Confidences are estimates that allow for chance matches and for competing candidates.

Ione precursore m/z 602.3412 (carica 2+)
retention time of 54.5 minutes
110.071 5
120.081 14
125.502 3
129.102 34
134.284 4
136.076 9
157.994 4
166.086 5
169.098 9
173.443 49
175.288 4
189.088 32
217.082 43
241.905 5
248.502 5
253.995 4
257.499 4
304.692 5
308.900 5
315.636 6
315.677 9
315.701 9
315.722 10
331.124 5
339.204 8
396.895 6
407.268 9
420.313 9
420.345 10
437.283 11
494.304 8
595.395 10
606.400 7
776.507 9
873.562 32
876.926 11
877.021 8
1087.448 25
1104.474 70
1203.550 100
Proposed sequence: SENPAVAKKLF
Probability correct: 0.99
PTMs: none | Chemical formula: C55H90N14O16 | Error: +1.6 ppm | Share of listed intensity explained: 31% | Backbone bonds with an ion: 6 of 10 | Taxon: Homo sapiens | Neutral mass: 1202.668 Da | Order not fixed by the main ion series: S1-E2, A5-V6, A7-K8, K9-L10
Peak labels:
110.071 5 <?>
120.081 14 <imm F>
125.502 3 <?>
129.102 34 <?>
134.284 4 <?>
136.076 9 <?>
157.994 4 <?>
166.086 5 <y1>
169.098 9 <?>
173.443 49 <?>
175.288 4 <?>
189.088 32 <a2>
217.082 43 <b2>
241.905 5 <?>
248.502 5 <?>
253.995 4 <?>
257.499 4 <?>
304.692 5 <?>
308.900 5 <?>
315.636 6 <?>
315.677 9 <?>
315.701 9 <?>
315.722 10 <?>
331.124 5 <b3>
339.204 8 <internal PAVA>
396.895 6 <?>
407.268 9 <y3>
420.313 9 <?>
420.345 10 <?>
437.283 11 <y8++>
494.304 8 <y9++>
595.395 10 <internal PAVAKK>
606.400 7 <y5>
776.507 9 <y7>
873.562 32 <y8>
876.926 11 <?>
877.021 8 <?>
1087.448 25 <?>
1104.474 70 <?>
1203.550 100 <?>

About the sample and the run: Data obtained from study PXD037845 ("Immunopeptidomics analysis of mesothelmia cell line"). The sample is from Homo sapiens. Data were acquired on peptides that had not been treated with a protease. Analysis was carried out on Orbitrap Fusion.